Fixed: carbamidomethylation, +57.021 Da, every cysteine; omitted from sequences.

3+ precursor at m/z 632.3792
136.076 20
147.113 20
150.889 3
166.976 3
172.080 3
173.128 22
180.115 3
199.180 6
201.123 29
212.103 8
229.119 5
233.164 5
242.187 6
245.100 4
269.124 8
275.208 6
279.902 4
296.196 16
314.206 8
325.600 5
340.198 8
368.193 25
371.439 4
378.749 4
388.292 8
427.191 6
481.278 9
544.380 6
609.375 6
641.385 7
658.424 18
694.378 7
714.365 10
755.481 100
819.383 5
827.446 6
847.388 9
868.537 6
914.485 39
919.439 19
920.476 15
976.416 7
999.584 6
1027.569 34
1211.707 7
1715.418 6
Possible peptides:
1. LSILEKDDILPNGVIKK (confidence 99%)
Molecular formula: C86H151N21O26; Intensity explained: 68%; Backbone bonds with an ion: 11 of 16; Source protein: Bifunctional DNA-directed RNA polymerase subunit beta-beta' (rpoBC, O25806); Position in protein: 1061-1077; Species: Helicobacter pylori; Residues whose order the peaks leave open: L1-S2, L4-K6, G13-V14
Fragment annotation: y1 = 147.113; a2 = 173.128; b2 = 201.123; internal PN = 212.103; internal DI = 229.119; internal IK = 242.187; internal PNG = 269.124; y2 = 275.208; b3-H2O = 296.196; b3 = 314.206; internal PNGV = 368.193; y3 = 388.292; internal PNGVI = 481.278; y5 = 544.380; internal PNGVIK = 609.375; y6 = 658.424; y7 = 755.481; b8 = 914.485; b9 = 1027.569; y11 = 1211.707

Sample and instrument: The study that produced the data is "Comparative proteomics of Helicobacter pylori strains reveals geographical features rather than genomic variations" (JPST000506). The sample: organism: Helicobacter pylori. Protein cleavage by trypsin.